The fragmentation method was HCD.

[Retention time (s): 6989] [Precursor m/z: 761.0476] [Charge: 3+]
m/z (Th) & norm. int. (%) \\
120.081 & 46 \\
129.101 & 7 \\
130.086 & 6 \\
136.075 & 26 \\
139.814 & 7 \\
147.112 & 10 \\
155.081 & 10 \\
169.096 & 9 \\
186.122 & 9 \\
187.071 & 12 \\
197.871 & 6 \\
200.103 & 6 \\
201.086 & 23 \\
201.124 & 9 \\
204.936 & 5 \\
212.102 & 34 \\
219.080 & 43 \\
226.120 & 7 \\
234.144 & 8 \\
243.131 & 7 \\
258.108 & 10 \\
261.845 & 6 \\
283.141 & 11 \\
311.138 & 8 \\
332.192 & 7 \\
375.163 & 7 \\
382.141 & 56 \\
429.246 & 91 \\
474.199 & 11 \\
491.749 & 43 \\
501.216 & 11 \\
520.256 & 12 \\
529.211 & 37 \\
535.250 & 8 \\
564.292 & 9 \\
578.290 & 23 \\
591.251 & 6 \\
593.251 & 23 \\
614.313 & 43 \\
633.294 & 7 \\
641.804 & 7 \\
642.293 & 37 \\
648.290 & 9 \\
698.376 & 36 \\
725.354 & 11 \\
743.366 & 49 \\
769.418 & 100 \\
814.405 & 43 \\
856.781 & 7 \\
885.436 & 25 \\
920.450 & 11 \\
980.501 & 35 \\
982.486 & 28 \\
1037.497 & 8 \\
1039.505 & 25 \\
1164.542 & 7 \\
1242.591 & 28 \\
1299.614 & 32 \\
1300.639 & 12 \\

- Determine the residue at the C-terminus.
  K (lysine).

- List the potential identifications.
    LRLAEDAPNFDGPAAEGQPGQK	0.99

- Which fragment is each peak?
  F immonium 120.081, y1-H2O 129.101, y1-NH3 130.086, y1 147.112, int GP 155.081, int AP 169.096, int DA 187.071, int AE 201.086, int PN 212.102, int AEG 258.108, int APN 283.141, y3 332.192, y4 429.246, int PNFD 474.199, y10^2 491.749, y11^2 520.256, b10^2 564.292, y6 614.313, b12-NH3^2 641.804, y13-H2O^2 642.293, b6 698.376, y7-H2O 725.354, y7 743.366, b7 769.418, y8 814.405, y9 885.436, b9 980.501, y10 982.486, y11 1039.505, b11 1242.591, b12 1299.614

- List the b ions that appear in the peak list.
  b6, b7, b9, b10, b11 and b12.

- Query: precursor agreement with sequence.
  The calculated m/z comes out at 761.0451, for an error of +3.3 ppm.

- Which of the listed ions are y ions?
  y1, y3, y4, y6, y7, y8, y9, y10 and y11.